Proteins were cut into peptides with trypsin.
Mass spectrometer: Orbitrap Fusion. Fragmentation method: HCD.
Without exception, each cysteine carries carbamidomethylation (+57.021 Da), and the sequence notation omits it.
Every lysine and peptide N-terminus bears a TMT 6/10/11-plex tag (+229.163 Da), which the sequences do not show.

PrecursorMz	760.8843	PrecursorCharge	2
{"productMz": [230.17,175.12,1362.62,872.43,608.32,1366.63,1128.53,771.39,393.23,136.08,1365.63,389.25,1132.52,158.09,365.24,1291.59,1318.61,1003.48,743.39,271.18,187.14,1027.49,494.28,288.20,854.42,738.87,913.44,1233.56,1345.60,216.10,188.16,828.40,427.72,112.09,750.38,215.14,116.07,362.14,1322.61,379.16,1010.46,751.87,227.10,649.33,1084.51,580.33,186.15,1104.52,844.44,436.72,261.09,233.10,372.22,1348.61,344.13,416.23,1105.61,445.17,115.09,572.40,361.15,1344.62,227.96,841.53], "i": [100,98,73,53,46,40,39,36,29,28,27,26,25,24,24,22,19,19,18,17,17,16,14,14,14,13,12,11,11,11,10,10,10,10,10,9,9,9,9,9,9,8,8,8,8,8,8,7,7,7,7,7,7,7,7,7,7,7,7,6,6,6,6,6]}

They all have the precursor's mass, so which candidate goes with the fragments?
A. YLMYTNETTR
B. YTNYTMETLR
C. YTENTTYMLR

B
Matching the b and y ions to the spectrum gives 3 for A, 16 for B and 7 for C.

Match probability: 99%
Marked peaks: 112.09: immonium R-NH3; 136.08: immonium Y; 158.09: y1-NH3; 175.12: y1; 187.14: TL-CO internal; 215.14: TL internal; 216.10: TN internal; 230.17: cleaved tag; 233.10: TM internal; 261.09: ME internal; 271.18: y2-NH3; 288.20: y2; 344.13: TME-H2O internal; 361.15: TNY-H2O internal; 362.14: TME internal; 365.24: a1; 372.22: y3-NH3; 379.16: TNY internal; 389.25: y3; 393.23: b1; 494.28: b2; 580.33: a3; 608.32: b3; 649.33: y5; 743.39: a4; 750.38: y6; 751.87: p-H2O++; 771.39: b4; 844.44: a5; 854.42: b5-H2O; 872.43: b5; 913.44: y7; 1003.48: b6; 1010.46: y8-NH3; 1027.49: y8; 1104.52: a7; 1128.53: y9; 1132.52: b7; 1233.56: b8